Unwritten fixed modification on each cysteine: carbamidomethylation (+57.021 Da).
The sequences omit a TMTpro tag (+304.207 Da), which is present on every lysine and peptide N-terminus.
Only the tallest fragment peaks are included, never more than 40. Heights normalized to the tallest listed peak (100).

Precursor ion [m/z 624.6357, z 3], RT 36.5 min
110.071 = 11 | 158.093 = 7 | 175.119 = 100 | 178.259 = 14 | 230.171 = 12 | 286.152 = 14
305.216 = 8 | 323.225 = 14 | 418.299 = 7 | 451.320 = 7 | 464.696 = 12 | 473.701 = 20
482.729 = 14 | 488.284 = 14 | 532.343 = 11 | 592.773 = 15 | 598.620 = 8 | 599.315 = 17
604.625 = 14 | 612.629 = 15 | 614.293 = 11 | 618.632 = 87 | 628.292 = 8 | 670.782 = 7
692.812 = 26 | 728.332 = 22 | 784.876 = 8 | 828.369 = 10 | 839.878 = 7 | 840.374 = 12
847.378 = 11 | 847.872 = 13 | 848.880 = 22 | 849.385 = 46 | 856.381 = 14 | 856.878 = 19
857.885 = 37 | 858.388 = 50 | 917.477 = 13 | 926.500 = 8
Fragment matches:
* 175.119 = y1 +R
* 488.284 = y4 +ALE
* 670.782 = y12++
* 418.299 = b1 +I
* 532.343 = b3 +GG
* 482.729 = b7++
* 592.773 = b9++ +YG
* 628.292 = b10++ +A
* 692.812 = b11++ +E
* 728.332 = b12++ +A
* 784.876 = b13++ +L
* 158.093 = y1-NH3
* 286.152 = y2-H2O
* 599.315 = y5-H2O
* 618.632 = prec-H2O+++
* 110.071 = H immonium
* 305.216 = whole tag
Interpretation: IGGHGAEYGAEALER with a calcium ion in place of two protons (+37.947 Da) (unlocalised) 90%
Observed mass: 1870.885 Da

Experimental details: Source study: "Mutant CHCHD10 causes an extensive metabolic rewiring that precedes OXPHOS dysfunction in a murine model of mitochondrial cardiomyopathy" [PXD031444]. Sampled organism(s): Mus musculus. Conditions of this sample: material: heart. Protein cleavage by trypsin. Note that the data were acquired on Orbitrap Fusion Lumos with HCD fragmentation.